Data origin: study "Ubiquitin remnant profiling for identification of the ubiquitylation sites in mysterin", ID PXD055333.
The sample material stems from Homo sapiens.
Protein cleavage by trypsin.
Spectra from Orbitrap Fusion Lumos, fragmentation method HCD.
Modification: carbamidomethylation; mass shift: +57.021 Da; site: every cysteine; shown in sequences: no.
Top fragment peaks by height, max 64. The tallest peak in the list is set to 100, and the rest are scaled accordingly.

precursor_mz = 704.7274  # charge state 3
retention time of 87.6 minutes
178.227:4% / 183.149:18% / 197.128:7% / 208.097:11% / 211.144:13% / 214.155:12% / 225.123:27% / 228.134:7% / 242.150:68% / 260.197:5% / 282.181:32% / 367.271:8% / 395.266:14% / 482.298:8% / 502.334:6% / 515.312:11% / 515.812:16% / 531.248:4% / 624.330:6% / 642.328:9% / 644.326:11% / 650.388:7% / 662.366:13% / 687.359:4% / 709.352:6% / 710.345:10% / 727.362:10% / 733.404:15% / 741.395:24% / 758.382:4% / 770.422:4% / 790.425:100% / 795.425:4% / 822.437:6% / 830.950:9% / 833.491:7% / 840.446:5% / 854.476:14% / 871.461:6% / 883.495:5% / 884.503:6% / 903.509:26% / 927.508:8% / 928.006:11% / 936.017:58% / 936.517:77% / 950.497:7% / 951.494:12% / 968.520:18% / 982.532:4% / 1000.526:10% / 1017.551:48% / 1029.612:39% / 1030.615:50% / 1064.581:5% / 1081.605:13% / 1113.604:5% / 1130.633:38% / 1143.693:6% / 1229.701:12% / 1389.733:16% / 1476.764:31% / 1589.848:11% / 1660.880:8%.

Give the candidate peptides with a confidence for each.
* LQPIALSCVLNIGACK(gg)LK, near certain

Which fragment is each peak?
m/z 260.197: y2+
m/z 502.334: y3+
m/z 662.366: y4+
m/z 733.404: y5+
m/z 790.425: y6+
m/z 903.509: y7+
m/z 1017.551: y8+
m/z 1130.633: y9+
m/z 1229.701: y10+
m/z 1389.733: y11+
m/z 1476.764: y12+
m/z 1589.848: y13+
m/z 795.425: y13++
m/z 1660.880: y14+
m/z 830.950: y14++
m/z 936.017: y16++
m/z 242.150: b2+
m/z 982.532: b9+
m/z 1000.526: y8-NH3+
m/z 1113.604: y9-NH3+
m/z 822.437: y14-NH3++
m/z 927.508: y16-NH3++
m/z 225.123: b2-NH3+
m/z 214.155: a2+
m/z 183.149: internal PI-CO
m/z 211.144: internal PI
m/z 228.134: internal LN
m/z 282.181: internal PIA
m/z 395.266: internal PIAL
m/z 482.298: internal PIALS
m/z 642.328: internal PIALSC
m/z 928.006: y16-NH3++ iso1
m/z 936.517: y16++ iso1

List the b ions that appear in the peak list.
b2 and b9.

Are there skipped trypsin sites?
Zero.

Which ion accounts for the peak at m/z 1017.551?
Peak at m/z 1017.551, assigned y8+: the last 8 residues (NIGACKLK), charge 1+.

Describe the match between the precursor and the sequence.
Expected m/z 704.7271; deviation +0.4 ppm.